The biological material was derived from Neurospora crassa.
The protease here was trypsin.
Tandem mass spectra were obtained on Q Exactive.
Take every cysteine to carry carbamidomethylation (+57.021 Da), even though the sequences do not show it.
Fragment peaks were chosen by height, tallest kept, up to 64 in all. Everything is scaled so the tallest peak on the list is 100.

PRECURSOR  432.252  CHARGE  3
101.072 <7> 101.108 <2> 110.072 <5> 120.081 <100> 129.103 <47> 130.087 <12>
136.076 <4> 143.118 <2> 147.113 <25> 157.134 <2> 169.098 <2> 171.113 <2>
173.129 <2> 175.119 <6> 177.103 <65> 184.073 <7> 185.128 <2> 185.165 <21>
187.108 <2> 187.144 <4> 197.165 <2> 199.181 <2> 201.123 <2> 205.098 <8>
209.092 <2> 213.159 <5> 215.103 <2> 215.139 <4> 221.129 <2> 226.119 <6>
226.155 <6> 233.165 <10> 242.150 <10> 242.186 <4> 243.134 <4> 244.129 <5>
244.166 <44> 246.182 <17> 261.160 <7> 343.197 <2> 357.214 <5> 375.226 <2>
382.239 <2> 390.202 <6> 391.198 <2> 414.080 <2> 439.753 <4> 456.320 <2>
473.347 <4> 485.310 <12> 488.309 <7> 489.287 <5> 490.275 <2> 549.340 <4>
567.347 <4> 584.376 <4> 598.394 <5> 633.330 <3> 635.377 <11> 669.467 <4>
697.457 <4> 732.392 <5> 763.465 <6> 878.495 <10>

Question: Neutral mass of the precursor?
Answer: Subtract 1.00728 from the m/z and multiply the result by 3: 1293.734 Da.

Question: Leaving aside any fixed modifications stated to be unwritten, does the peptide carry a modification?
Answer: No, there is none to report.

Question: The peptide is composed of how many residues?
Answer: 11 amino acid residues.

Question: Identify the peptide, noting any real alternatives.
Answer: {"GFIVDKFLEVK": "confident, 99%"}

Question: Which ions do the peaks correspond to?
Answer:
mz,ion
120.081,imm(F)
177.103,a2
129.103,y1-H2O
147.113,y1
185.165,int IV-CO
246.182,y2
130.087,y1-NH3
635.377,y5
878.495,y7
233.165,int FI-CO
205.098,b2
488.309,y4
261.160,int FI
390.202,int FLE
763.465,y6
357.214,y3-H2O
489.287,y8^2
213.159,int IV
244.129,int DK
439.753,y7^2
215.139,int LE-CO
243.134,int LE
187.108,int VD-CO
382.239,y6^2
343.197,int VDK
375.226,y3
101.108,imm(K)
215.103,int VD
391.198,int DKF

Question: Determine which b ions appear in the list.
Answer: b2.

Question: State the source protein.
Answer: Protein N-terminal and lysine N-methyltransferase efm7 (nnt-1, Q7S634), residues 233 to 243.

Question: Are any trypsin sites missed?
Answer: Yes; the enzyme missed 1, after K6.